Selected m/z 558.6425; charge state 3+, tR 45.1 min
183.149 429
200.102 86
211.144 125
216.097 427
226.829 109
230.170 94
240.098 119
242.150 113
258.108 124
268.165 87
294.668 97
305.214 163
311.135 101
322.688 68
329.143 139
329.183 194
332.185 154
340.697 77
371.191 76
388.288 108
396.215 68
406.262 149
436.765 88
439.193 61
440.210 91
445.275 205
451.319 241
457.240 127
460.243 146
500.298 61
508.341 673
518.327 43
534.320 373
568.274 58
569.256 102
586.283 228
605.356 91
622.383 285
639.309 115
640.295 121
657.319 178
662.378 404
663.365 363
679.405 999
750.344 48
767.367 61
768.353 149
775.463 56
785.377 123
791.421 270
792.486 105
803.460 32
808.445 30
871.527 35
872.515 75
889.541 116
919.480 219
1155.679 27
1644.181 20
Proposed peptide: TNLQEAQPLGNGK[+304.2071] - very strong
Mods: a TMTpro tag on K13; Chemical formula: C65[13C]7H121N19[15N]2O24; Intensity explained: 72%; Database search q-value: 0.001; Measured neutral mass: 1672.906 Da
Peak labels:
ion	m/z
y4	679.405
y2	508.341
int(PL-CO)	183.149
b2	216.097
y4-NH3	662.378
y3	622.383
y1	451.319
b5	586.283
y6^2	445.275
b3	329.183
b6	657.319
whole tag	305.214
b7-NH3	768.353
int(QEA)	329.143
b4	457.240
int(PL)	211.144
int(QE)	258.108
b7	785.377
b6-NH3	640.295
int(QE-H2O)	240.098
y6	889.541
b6-H2O	639.309
int(LQ)	242.150
y5	792.486
b5-NH3	569.256
int(QEA-H2O)	311.135
y3-NH3	605.356
b4-NH3	440.210
y6-NH3^2	436.765
int(PLG)	268.165
int(AQ)	200.102
int(LQE)	371.191
y6-NH3	872.515
b7-H2O	767.367
b5-H2O	568.274
y5-NH3	775.463

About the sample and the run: The protein sample was treated with trypsin for digestion. Spectrometer: Orbitrap Fusion Lumos.